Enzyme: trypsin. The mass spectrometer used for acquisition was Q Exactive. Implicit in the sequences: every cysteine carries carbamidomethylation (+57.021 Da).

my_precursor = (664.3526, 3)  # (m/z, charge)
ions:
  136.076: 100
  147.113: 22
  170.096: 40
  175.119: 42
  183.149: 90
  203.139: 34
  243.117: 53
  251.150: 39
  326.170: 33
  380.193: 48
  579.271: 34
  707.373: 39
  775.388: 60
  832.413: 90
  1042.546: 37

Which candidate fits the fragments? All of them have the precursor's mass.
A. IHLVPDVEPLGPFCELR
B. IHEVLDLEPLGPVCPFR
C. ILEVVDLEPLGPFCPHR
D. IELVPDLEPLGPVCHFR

The answer is B, IHEVLDLEPLGPVCPFR. Match counts for b and y ions: 2 for A, 8 for B, 1 for C and 1 for D.

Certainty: 99%
Assignments: {"832.413": "y7", "775.388": "y6", "380.193": "b3", "175.119": "y1", "251.150": "b2", "707.373": "b6", "1042.546": "y9", "579.271": "y4"}